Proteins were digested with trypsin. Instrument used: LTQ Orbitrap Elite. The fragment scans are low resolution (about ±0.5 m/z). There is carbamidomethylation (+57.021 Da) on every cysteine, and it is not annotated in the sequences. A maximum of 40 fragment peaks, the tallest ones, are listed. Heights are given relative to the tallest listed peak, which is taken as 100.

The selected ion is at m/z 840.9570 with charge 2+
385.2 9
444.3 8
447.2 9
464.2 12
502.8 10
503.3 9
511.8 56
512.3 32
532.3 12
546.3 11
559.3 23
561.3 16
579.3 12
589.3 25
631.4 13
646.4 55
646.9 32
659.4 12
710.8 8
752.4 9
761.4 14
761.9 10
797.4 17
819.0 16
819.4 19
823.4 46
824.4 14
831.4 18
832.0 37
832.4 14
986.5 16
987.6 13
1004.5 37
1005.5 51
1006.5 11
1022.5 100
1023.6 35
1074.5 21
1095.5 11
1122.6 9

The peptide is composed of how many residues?
15 residues long.

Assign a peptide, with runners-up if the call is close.
FLEGIVPPPGDDLRR, probability 99%

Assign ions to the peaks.
y3 444.3, b4 447.2, y9^2 511.8, a5 532.3, y4 559.3, y10^2 561.3, a6 631.4, y12^2 646.4, b6 659.4, y13^2 710.8, precursor-H2O^2 832.0, y9 1022.5, y9+i 1023.6, b11 1122.6

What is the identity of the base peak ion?
m/z 1022.5 = y9; the last 9 residues (PPPGDDLRR), charge 1+.

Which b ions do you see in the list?
b4, b6 and b11.

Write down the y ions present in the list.
y3, y4, y9, y10, y12 and y13.

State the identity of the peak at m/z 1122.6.
The peak at m/z 1122.6 belongs to b11, i.e. the first 11 residues (FLEGIVPPPGD), charge 1+.